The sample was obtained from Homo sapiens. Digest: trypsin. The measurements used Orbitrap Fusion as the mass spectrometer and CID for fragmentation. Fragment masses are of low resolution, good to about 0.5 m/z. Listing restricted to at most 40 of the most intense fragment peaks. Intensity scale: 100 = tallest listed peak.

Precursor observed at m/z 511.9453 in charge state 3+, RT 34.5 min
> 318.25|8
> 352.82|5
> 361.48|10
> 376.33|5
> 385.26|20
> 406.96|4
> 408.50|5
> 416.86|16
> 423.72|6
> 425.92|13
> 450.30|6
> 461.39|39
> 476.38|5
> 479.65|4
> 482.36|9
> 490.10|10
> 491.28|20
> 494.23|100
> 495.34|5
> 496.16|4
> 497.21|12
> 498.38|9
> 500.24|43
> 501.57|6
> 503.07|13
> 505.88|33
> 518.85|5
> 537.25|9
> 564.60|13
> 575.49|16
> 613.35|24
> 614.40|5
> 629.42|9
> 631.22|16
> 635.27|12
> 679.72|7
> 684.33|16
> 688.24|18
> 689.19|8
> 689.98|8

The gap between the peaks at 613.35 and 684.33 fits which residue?
A residue mass of 71.04, that of alanine (A), matches the observed gap of 70.98.

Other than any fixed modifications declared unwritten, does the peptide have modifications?
Yes, this peptide carries a TMT 6/10/11-plex tag on the N-terminus.

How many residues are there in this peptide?
11 residues in total.

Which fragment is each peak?
461.39 b6++, 505.88 p-H2O+++, 613.35 y5, 385.26 y3, 416.86 b5-H2O++, 575.49 b8++, 684.33 y6, 425.92 b5++, 635.27 b3, 450.30 y8++, 614.40 y5 isotope, 518.85 b7++, 406.96 y7++

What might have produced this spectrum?
* (tmt)-NYQSQADIPIR	0.99